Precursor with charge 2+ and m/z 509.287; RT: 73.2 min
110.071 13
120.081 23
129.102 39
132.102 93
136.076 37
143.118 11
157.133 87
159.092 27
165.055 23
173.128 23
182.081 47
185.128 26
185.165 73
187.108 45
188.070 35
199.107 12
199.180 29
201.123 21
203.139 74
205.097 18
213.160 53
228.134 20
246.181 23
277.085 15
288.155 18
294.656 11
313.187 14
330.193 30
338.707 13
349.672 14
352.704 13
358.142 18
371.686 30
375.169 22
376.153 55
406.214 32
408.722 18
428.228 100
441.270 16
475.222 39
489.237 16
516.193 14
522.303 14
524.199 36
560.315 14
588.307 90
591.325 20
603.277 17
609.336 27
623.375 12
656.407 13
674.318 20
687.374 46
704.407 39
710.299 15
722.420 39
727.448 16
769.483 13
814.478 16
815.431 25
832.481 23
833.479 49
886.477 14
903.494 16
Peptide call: VLVEM[+15.9949]VQAL
Posterior probability: 0.99
PTMs: oxidation on M5; Elemental formula: C45H80N10O14S; Bond coverage: 6 of 8; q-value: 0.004; Protein: Serine palmitoyltransferase 1 (SPTLC1, O15269); Taxon: Homo sapiens
Matched peaks:
m/z 132.102: y1+
m/z 185.128: y2-H2O+
m/z 185.165: a2+
m/z 203.139: y2+
m/z 213.160: b2+
m/z 313.187: y3-H2O+
m/z 358.142: internal VEM[+15.9949]-H2O
m/z 375.169: internal M[+15.9949]VQ
m/z 376.153: internal VEM[+15.9949]
m/z 441.270: b4+
m/z 475.222: internal VEM[+15.9949]V
m/z 489.237: internal LVEM[+15.9949]
m/z 560.315: a5+
m/z 588.307: b5+
m/z 623.375: b6-CH4SO+
m/z 687.374: b6+
m/z 815.431: b7+
m/z 886.477: b8+
Apparently also in the isolation window: ISIAHSLLY, charge 2, m/z 508.79; its peaks: y1+ 182.081, b2+ 201.123, b5+ 522.303, b6+ 609.336, b7+ 722.420, y8+ 903.494

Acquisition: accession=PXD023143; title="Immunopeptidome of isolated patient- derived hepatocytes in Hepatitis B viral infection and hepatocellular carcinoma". Sampled organism(s): Homo sapiens. Experimental condition: extract: HLA-I bound peptides (immunoprecipitation). Protease treatment was omitted before the peptides were measured. Fragmentation by HCD; spectra measured on Orbitrap Fusion Lumos.